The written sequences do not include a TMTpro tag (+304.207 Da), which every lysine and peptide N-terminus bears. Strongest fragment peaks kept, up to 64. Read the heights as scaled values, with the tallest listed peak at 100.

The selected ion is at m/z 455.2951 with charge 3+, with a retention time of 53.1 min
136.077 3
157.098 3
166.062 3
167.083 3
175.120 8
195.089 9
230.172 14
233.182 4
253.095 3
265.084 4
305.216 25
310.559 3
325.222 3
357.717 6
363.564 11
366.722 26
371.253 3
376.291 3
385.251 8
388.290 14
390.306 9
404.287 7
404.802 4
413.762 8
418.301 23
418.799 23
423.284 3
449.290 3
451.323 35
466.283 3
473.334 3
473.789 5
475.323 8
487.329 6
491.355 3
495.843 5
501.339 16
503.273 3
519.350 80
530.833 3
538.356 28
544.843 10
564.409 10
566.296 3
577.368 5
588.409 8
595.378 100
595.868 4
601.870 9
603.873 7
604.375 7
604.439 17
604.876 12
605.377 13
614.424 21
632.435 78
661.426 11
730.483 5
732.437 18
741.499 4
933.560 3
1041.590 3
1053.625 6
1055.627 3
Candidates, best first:
1. LTLHGSK (confident, 99%)
Molecular formula: C49[13C]14H108N12[15N]4O16 | Theoretical neutral mass: 1362.8480 Da | Bonds covered: 6 of 6 | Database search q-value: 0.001 | Protein's organism: Mus musculus
Ion assignments:
  195.089 internal HG
  305.216 intact tag
  357.717 y4-H2O^2+
  366.722 y4^2+
  385.251 b4^2+
  390.306 a1
  413.762 b5^2+
  418.301 b1
  449.290 prec-H2O^3+
  451.323 y1
  473.789 y6^2+
  491.355 a2
  501.339 b2-H2O
  519.350 b2
  538.356 y2
  577.368 y3-H2O
  595.378 y3
  604.439 a3
  614.424 b3-H2O
  632.435 b3
  732.437 y4

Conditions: The sample was sourced from Mus musculus. The sample: run type: fraction series; material: hippocampus; fraction: 11. Proteins were proteolysed with trypsin. Fragment spectra were generated by HCD and measured on Orbitrap Exploris 480.